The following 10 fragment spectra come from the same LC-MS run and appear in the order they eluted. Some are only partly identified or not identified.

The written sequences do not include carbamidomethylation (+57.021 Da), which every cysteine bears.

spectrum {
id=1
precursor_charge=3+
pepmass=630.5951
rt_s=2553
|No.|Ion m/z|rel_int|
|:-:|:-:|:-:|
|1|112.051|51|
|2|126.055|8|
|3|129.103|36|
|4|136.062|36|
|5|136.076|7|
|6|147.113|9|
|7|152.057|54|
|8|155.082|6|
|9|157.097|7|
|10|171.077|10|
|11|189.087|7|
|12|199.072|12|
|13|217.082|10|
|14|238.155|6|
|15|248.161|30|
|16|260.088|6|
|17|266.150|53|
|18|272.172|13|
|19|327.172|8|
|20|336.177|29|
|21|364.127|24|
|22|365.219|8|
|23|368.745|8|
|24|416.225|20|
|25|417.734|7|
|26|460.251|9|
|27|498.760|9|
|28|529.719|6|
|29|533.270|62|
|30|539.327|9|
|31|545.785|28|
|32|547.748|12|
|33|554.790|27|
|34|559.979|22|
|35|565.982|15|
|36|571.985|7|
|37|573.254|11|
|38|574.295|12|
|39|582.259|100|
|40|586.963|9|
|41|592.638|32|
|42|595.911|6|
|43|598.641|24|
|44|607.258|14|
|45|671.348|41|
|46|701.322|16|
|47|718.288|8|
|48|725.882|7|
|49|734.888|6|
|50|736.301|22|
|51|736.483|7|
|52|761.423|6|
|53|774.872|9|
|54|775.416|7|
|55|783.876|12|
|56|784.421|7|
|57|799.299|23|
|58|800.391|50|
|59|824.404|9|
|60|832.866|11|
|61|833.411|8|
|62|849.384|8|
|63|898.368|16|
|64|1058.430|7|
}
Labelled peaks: 416.225 -> y4; 574.295 -> y6 +GT; 671.348 -> y7 +P; 336.177 -> y7^2; 260.088 -> b3 +SGD; 327.172 -> y7-H2O^2; 136.076 -> immonium Y
Rank 1: SGDRSGYSS[+79.9663]PGSPGTPGSR at M+1 (confidence 0.15) / SGDRSGYS[+79.9663]SPGSPGTPGSR at M+1 (confidence 0.05) / SGDRSGY[+79.9663]SSPGSPGTPGSR at M+1 (confidence 0.05) / something else (confidence 0.75)
The doubt is over which residue is modified.
Observed mass: 1888.763 Da (M+1 peak)

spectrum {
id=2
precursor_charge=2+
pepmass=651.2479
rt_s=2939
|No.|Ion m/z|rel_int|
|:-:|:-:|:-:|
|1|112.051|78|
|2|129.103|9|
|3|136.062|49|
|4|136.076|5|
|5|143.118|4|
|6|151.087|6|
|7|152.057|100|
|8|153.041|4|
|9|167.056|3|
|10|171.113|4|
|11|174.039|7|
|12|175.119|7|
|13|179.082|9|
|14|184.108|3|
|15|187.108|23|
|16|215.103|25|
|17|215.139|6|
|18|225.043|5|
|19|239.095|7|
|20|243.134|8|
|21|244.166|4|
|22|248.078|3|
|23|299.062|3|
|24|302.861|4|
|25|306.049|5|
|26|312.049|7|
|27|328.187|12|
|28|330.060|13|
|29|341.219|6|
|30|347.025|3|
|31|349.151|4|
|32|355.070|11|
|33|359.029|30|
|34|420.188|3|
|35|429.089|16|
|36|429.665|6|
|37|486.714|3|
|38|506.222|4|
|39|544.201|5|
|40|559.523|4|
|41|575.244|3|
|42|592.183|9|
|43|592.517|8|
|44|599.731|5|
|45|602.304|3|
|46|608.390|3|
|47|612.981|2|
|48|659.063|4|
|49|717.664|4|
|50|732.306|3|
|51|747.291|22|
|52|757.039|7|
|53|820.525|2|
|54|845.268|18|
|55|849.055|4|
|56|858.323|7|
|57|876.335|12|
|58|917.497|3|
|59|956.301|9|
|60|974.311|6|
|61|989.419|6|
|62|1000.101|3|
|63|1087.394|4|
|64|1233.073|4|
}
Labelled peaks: 175.119 -> y1 +R; 506.222 -> y4 +SED; 845.268 -> y7 +GDS[+79.9663]; 974.311 -> y8 +E; 1087.394 -> y9 +L; 544.201 -> y9^2; 215.103 -> b2 +DV; 328.187 -> b3 +L; 575.244 -> y5-H3PO4; 747.291 -> y7-H3PO4; 876.335 -> y8-H3PO4; 956.301 -> y8-H2O; 989.419 -> y9-H3PO4; 187.108 -> a2
Rank 1: DVLEGDS[+79.9663]SEDR (confidence 0.90) / DVLEGDSS[+79.9663]EDR (confidence 0.05)
The doubt is over which residue is modified.
Chemical formula: C47H77N14O27P | Theoretical neutral mass: 1300.4820 Da | Species: Homo sapiens | Observed mass: 1300.481 Da | Cleavage: one end was not made by the enzyme

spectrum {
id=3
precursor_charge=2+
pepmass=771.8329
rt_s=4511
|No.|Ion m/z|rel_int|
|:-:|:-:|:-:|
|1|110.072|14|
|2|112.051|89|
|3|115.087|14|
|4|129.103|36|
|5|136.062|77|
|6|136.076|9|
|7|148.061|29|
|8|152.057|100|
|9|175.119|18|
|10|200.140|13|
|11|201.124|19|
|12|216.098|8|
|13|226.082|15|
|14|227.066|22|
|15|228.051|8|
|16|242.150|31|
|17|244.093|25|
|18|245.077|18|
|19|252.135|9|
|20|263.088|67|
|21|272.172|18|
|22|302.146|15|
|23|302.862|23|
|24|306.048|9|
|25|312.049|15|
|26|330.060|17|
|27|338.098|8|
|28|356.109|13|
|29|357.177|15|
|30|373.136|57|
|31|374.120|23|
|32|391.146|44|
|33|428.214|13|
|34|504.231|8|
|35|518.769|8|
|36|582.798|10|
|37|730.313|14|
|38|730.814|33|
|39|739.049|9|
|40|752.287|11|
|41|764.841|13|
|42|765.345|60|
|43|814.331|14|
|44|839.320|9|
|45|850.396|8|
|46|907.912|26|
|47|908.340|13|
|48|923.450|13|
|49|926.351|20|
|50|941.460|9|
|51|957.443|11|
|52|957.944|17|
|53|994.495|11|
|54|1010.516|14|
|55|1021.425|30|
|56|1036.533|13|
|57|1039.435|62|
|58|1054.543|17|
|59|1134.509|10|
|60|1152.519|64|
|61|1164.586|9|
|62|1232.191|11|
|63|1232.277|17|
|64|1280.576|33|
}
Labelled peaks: 148.061 -> y1 +E; 263.088 -> y2 +D; 391.146 -> y3 +Q; 504.231 -> y4 +I; 752.287 -> b6; 839.320 -> b7 +S; 926.351 -> b8 +S; 1039.435 -> b9 +L; 1152.519 -> b10 +I; 1280.576 -> b11 +Q; 245.077 -> y2-H2O; 373.136 -> y3-H2O; 374.120 -> y3-NH3; 428.214 -> b4-H3PO4; 908.340 -> b8-H2O; 941.460 -> b9-H3PO4; 1021.425 -> b9-H2O; 1054.543 -> b10-H3PO4; 1134.509 -> b10-H2O; 357.177 -> internal-IQD
Rank 1: KETS[+79.9663]PESSLIQDE (confidence 0.90) / KET[+79.9663]SPESSLIQDE (confidence 0.10)
The doubt is over which residue is modified.
Chemical formula: C60H100N15O30P | Theoretical neutral mass: 1541.6498 Da | Species: Homo sapiens | Observed mass: 1541.651 Da | Cleavage: one end was not made by the enzyme

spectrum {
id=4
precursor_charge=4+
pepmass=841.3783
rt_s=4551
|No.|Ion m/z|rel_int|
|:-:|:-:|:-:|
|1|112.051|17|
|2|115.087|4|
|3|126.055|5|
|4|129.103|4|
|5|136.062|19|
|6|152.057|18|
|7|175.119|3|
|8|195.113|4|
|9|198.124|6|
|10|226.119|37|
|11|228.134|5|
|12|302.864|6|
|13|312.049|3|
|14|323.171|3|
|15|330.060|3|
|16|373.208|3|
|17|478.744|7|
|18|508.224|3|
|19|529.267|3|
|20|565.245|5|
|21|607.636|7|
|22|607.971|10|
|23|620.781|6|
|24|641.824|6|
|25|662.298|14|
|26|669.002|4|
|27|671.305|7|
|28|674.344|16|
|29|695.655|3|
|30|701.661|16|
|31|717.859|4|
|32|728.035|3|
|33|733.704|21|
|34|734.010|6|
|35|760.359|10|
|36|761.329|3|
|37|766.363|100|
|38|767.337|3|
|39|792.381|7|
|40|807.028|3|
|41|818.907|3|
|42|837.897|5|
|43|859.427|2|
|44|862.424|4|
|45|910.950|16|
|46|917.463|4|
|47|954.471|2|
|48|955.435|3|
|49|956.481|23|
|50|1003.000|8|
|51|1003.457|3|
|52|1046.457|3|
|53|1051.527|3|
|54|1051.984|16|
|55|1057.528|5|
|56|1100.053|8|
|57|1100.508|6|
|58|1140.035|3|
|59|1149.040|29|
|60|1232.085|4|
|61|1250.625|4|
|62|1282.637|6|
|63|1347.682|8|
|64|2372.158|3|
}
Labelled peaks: 373.208 -> y3 +PEK; 1250.625 -> y11; 1347.682 -> y12 +P; 674.344 -> y12^2; 717.859 -> y13^2 +S; 818.907 -> y15^2 +TT; 862.424 -> y16^2 +S; 910.950 -> y17^2 +P; 607.636 -> y17^3; 228.134 -> b2 +LN; 129.103 -> y1-H2O; 607.971 -> y17^3 13C
Rank 1: LNEN[+0.9840]S[+79.9663]TPEKTDMTPSTTSPPSYDSVTKPEK (confidence 0.55) / LNENST[+79.9663]PEKTDMTPSTTSPPSYDSVTKPEK at M+1 (confidence 0.15) / LNENSTPEKTDMT[+79.9663]PSTTSPPSYDSVTKPEK at M+1 (confidence 0.10) / LNENS[+79.9663]TPEKTDMTPSTTSPPSYDSVTKPEK at M+1 (confidence 0.05) / something else (confidence 0.15)
Species: Homo sapiens | Observed mass: 3361.484 Da

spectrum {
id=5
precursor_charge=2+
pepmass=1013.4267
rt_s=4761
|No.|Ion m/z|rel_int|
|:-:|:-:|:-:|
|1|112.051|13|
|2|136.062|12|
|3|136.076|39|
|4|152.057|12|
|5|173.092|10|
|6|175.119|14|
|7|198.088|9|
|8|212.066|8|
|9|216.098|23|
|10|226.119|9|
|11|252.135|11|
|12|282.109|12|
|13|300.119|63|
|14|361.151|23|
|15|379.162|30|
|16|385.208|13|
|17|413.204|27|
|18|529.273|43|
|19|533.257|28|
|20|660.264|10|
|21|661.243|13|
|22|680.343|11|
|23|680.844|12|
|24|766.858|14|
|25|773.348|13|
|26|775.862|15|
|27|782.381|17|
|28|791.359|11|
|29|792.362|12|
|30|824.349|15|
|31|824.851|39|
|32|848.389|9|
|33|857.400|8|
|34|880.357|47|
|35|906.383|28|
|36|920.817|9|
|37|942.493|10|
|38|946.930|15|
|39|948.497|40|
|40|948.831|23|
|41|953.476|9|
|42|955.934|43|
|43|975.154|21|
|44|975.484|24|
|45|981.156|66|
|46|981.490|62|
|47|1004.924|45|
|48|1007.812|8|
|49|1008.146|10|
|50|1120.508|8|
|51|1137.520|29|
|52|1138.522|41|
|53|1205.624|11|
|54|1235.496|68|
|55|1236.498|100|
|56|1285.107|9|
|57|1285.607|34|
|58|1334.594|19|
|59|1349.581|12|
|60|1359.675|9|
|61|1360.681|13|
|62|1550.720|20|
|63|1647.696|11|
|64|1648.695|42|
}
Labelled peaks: 175.119 -> y1 +R; 529.273 -> y4 +PQE; 880.357 -> y7 +PSS[+79.9663]; 1235.496 -> y10 +PEE; 1647.696 -> y14; 824.349 -> y14^2; 216.098 -> b2 +QS; 379.162 -> b3 +Y; 791.359 -> b7; 782.381 -> y7-H3PO4; 1137.520 -> y10-H3PO4; 198.088 -> b2-H2O; 361.151 -> b3-H2O; 660.264 -> b6-H2O; 661.243 -> b6-NH3; 773.348 -> b7-H2O; 282.109 -> internal-PSD-H2O; 300.119 -> internal-PSD; 413.204 -> internal-PSDL; 136.076 -> immonium Y; 1138.522 -> y10-H3PO4 13C; 1236.498 -> y10 13C
Rank 1: QSYPSDLPEEPSS[+79.9663]PQER (confidence 0.80) / QSYPSDLPEEPS[+79.9663]SPQER (confidence 0.10)
The doubt is over which residue is modified.
Species: Homo sapiens | Observed mass: 2024.839 Da

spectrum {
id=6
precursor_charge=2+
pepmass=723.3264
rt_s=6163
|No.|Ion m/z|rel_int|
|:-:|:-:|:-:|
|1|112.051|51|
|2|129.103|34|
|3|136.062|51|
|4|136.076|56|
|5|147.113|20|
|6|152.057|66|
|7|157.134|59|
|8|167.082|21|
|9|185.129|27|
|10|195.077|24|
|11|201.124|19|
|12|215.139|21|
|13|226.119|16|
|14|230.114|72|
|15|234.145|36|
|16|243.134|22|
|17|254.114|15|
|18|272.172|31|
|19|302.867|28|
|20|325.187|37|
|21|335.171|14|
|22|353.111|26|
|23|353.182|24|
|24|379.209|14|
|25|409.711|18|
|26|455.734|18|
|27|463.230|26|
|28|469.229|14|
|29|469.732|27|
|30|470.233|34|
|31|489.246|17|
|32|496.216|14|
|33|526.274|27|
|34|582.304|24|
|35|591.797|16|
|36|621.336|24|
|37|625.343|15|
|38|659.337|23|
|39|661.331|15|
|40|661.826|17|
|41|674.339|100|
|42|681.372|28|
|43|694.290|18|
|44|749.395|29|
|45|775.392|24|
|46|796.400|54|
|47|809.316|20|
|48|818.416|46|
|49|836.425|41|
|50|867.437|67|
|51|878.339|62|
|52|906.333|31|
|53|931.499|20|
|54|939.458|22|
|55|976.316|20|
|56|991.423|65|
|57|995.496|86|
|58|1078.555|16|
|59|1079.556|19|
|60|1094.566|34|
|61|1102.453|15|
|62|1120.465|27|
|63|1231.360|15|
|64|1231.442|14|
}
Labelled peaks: 272.172 -> y2 +PR; 582.304 -> y4 +YF; 681.372 -> y5 +V; 796.400 -> y6 +D; 867.437 -> y7 +A; 995.496 -> y8 +Q; 1094.566 -> y9 +V; 489.246 -> y8-H2O^2; 254.114 -> b3-H3PO4; 353.182 -> b4-H3PO4; 674.339 -> p-H3PO4^2; 325.187 -> internal-PVQ; 136.076 -> immonium Y
Rank 1: SS[+79.9663]PVQADVYFPR (confidence 0.65) / S[+79.9663]SPVQADVYFPR (confidence 0.30)
The doubt is over which residue is modified.
Species: Homo sapiens | Observed mass: 1444.638 Da

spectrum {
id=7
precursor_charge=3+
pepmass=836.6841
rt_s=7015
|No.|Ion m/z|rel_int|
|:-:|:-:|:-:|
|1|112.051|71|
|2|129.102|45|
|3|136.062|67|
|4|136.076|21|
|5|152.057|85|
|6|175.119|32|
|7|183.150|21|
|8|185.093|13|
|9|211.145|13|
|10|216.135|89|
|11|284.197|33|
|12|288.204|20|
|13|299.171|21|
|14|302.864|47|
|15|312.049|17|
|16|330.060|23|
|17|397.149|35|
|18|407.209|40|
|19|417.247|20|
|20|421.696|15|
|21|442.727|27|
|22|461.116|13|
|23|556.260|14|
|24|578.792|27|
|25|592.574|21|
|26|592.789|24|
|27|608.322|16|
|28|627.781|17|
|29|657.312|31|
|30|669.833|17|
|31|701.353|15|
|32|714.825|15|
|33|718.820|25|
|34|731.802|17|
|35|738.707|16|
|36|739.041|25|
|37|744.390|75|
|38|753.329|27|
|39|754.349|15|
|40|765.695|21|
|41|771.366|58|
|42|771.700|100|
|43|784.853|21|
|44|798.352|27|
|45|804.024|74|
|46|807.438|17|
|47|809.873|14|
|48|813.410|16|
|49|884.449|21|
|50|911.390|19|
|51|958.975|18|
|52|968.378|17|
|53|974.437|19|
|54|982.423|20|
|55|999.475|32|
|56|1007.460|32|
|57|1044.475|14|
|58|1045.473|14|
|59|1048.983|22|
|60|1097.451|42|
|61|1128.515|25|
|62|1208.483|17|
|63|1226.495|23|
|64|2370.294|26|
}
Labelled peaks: 175.119 -> y1 +R; 288.204 -> y2 +L; 417.247 -> y3 +E; 744.390 -> y6 +PTE; 911.390 -> y7 +S[+79.9663]; 982.423 -> y8 +A; 1097.451 -> y9 +D; 1226.495 -> y10 +E; 718.820 -> y12^2 +PI; 216.135 -> b2 +SK; 397.149 -> b3 +T[+79.9663]; 813.410 -> y7-H3PO4; 407.209 -> y7-H3PO4^2; 884.449 -> y8-H3PO4; 442.727 -> y8-H3PO4^2; 999.475 -> y9-H3PO4; 1128.515 -> y10-H3PO4; 1208.483 -> y10-H2O; 669.833 -> y12-H3PO4^2; 753.329 -> y13-H3PO4^2; 809.873 -> y14-H3PO4^2; 1007.460 -> y18-H3PO4^2; 299.171 -> b3-H3PO4; 807.438 -> b8-H3PO4; 974.437 -> b9-H3PO4; 592.789 -> b11-H3PO4^2; 657.312 -> b12-H3PO4^2; 714.825 -> b13-H3PO4^2; 804.024 -> p-H3PO4^3; 183.150 -> internal-PI-CO; 185.093 -> internal-PS; 211.145 -> internal-PI
Rank 1: SKT[+79.9663]PPSNLS[+79.9663]PIEDAS[+79.9663]PTEELR (confidence 0.95)
Chemical formula: C96H161N26O46P3 | Theoretical neutral mass: 2507.0271 Da | Species: Homo sapiens | Observed mass: 2507.030 Da

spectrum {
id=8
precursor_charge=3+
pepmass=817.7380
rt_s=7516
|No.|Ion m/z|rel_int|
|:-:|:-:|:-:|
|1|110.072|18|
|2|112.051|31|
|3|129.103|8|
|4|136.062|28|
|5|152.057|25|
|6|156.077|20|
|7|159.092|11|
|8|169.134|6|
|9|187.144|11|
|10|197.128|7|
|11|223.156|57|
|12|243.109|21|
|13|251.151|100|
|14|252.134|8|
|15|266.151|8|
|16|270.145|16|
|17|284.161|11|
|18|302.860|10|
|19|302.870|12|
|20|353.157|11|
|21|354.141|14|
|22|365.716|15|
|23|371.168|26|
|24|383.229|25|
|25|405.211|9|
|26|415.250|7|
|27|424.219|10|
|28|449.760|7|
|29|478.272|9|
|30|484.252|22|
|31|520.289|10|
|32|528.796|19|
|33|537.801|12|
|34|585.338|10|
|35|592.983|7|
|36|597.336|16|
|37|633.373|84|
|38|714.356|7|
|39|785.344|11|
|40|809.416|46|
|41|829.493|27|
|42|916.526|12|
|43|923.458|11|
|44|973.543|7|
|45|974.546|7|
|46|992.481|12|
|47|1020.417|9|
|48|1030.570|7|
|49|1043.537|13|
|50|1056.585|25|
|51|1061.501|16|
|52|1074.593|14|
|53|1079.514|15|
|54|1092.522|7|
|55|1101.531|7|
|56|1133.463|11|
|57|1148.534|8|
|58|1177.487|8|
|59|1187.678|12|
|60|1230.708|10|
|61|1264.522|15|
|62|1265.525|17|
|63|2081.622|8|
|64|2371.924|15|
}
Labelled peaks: 156.077 -> y1 +H; 243.109 -> y2 +S; 371.168 -> y3 +Q; 484.252 -> y4 +L; 597.336 -> y5 +L; 809.416 -> y7 +PD; 405.211 -> y7^2; 923.458 -> y8 +N; 1177.487 -> y10 +SS[+79.9663]; 1264.522 -> y11 +S; 251.151 -> b2 +HI; 520.289 -> b5 +PTA; 633.373 -> b6 +L; 365.716 -> b7^2 +P; 829.493 -> b8 +V; 415.250 -> b8^2; 916.526 -> b9 +S; 973.543 -> b10 +G; 1074.593 -> b11 +T; 537.801 -> b11^2; 1187.678 -> b12 +L; 353.157 -> y3-H2O; 354.141 -> y3-NH3; 992.481 -> y9-H3PO4; 1079.514 -> y10-H3PO4; 1092.522 -> y21-NH3^2; 449.760 -> b9-H2O^2; 478.272 -> b10-H2O^2; 1056.585 -> b11-H2O; 528.796 -> b11-H2O^2; 585.338 -> b12-H2O^2; 223.156 -> a2; 169.134 -> internal-PV-CO; 197.128 -> internal-PV; 252.134 -> internal-PTA-H2O; 266.151 -> internal-PVS-H2O; 270.145 -> internal-PTA; 284.161 -> internal-PVS; 383.229 -> internal-IPTA; 110.072 -> immonium H; 974.546 -> b10 13C; 1265.525 -> y11 13C
Rank 1: HIPTALPVSGTLSSS[+79.9663]NPDLLQSH (confidence 0.80) / HIPTALPVSGTLSS[+79.9663]SNPDLLQSH (confidence 0.20)
The doubt is over which residue is modified.
Species: Homo sapiens | Observed mass: 2450.192 Da

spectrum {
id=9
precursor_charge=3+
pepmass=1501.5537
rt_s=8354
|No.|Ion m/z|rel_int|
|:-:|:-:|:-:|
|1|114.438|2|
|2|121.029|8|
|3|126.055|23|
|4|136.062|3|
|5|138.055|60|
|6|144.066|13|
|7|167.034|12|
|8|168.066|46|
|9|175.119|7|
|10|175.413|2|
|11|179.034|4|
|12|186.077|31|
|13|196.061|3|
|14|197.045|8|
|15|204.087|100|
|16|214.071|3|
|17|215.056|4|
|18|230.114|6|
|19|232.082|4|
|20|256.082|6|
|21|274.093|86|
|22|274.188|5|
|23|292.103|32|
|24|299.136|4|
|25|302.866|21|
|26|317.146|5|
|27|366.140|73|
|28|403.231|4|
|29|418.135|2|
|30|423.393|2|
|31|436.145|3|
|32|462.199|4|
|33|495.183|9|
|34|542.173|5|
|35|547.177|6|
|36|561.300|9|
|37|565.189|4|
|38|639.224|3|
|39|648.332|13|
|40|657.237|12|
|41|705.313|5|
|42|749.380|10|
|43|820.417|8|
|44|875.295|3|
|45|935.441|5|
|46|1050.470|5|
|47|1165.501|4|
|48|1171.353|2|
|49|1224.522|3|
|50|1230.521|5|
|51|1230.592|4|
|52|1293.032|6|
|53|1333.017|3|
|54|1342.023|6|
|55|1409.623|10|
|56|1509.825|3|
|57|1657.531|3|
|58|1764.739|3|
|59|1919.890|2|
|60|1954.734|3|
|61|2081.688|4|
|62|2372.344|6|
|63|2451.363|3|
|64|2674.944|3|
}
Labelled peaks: 175.119 -> y1 +R; 274.188 -> y2 +V; 403.231 -> y3 +E; 561.300 -> y5 +GT; 648.332 -> y6 +S; 749.380 -> y7 +T; 820.417 -> y8 +A; 935.441 -> y9 +D; 1050.470 -> y10 +D; 1165.501 -> y11 +D; 1409.623 -> y13 +PF; 705.313 -> y13^2; 230.114 -> b2 +TQ; 317.146 -> b3 +S; 1764.739 -> y17-H3PO4; 1333.017 -> y25-NH3^2; 299.136 -> b3-H2O; 462.199 -> b4-H2O
Rank 1: TQSYPT[+79.9663]DWSDDESNNPFSSTDANGDS[+79.9663]NPFDDDATSGTEVR at M+1 (confidence 0.25) / TQSYPTDWS[+79.9663]DDESNNPFSSTDANGDS[+79.9663]NPFDDDATSGTEVR at M+1 (confidence 0.20) / TQS[+79.9663]YPTDWSDDESNNPFSSTDANGDS[+79.9663]NPFDDDATSGTEVR at M+1 (confidence 0.10) / TQSYPTDWSDDES[+79.9663]NNPFSSTDANGDS[+79.9663]NPFDDDATSGTEVR at M+1 (confidence 0.05) / something else (confidence 0.40)
The doubt is over which residue is modified.
Observed mass: 4501.639 Da (M+1 peak)

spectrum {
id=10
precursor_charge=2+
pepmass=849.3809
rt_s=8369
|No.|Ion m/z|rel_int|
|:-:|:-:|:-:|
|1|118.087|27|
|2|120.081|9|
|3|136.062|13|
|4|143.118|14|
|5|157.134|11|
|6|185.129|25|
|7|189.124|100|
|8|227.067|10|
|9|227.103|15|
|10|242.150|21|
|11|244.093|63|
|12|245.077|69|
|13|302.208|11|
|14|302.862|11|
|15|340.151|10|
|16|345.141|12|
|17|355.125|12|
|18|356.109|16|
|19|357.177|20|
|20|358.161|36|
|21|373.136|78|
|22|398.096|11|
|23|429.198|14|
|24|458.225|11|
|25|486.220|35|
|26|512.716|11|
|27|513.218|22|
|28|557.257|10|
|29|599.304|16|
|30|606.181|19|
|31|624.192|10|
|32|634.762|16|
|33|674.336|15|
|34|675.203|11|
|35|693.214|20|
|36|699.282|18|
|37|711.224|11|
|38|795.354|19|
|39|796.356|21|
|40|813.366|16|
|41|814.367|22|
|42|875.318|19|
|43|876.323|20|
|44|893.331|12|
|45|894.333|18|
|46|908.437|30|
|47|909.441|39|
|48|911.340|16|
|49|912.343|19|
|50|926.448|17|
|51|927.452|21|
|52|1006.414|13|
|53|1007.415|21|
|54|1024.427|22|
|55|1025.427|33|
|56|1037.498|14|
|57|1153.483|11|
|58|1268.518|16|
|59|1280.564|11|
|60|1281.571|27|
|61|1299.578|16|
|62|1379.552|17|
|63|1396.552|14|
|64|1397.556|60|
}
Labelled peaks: 118.087 -> y1 +V; 189.124 -> y2 +A; 302.208 -> y3 +I; 674.336 -> y6 +QDE; 398.096 -> b3 +ETS[+79.9663]; 624.192 -> b5 +PE; 711.224 -> b6 +S; 911.340 -> b8 +SL; 1024.427 -> b9 +I; 1396.552 -> b12 +QDE; 606.181 -> b5-H2O; 693.214 -> b6-H2O; 813.366 -> b8-H3PO4; 893.331 -> b8-H2O; 926.448 -> b9-H3PO4; 1006.414 -> b9-H2O; 340.151 -> internal-DEI-H2O; 355.125 -> internal-QDE-H2O; 357.177 -> internal-IQD; 358.161 -> internal-DEI; 373.136 -> internal-QDE; 429.198 -> internal-DEIA; 486.220 -> internal-IQDE
Rank 1: ETS[+79.9663]PESSLIQDEIAV (confidence 0.85) / ET[+79.9663]SPESSLIQDEIAV (confidence 0.10)
The doubt is over which residue is modified.
Chemical formula: C68H113N16O32P | Theoretical neutral mass: 1696.7444 Da | Species: Homo sapiens | Observed mass: 1696.747 Da | Cleavage: one end was not made by the enzyme

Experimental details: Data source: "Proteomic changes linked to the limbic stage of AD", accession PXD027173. This one is from Homo sapiens. Experimental condition: material: brain tissue, entorhinal cortex; clinical group: Alzheimer's disease (Braak stage III-IV); extract: Fe(III)-IMAC phosphopeptide enrichment. The protein sample was treated with trypsin for digestion. Spectra from Q Exactive HF, fragmentation method HCD.